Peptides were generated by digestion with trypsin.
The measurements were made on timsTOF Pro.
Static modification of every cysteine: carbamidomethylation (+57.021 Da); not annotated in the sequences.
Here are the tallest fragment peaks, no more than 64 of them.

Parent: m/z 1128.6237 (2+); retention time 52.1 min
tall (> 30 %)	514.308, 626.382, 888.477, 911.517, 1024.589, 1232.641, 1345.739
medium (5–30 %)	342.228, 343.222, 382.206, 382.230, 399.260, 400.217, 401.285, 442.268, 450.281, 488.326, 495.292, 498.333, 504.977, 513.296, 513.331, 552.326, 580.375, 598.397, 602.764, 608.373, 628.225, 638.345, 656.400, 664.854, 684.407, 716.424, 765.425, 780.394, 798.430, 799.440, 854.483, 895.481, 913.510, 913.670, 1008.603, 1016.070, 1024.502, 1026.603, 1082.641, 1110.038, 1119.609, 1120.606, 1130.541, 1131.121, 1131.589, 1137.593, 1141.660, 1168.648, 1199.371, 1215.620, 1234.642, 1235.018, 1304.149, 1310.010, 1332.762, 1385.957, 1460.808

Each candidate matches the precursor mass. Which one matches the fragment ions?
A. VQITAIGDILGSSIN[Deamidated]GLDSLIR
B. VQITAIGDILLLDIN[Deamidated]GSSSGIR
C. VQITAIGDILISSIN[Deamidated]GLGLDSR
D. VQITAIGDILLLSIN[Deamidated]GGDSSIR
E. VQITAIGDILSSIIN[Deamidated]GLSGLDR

(A)

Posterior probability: 0.90
Marked peaks: 401.285 is y3; 488.326 is y4; 716.424 is y6; 888.477 is y8; 1232.641 is y12; 1345.739 is y13; 442.268 is b4; 513.296 is b5; 626.382 is b6; 798.430 is b8; 911.517 is b9; 1024.589 is b10; 1168.648 is b12; 1215.620 is y12-NH3; 664.854 is y13-NH3(2+); 495.292 is b5-H2O; 608.373 is b6-H2O; 1119.609 is parent-H2O(2+); 399.260 is internal-ITAI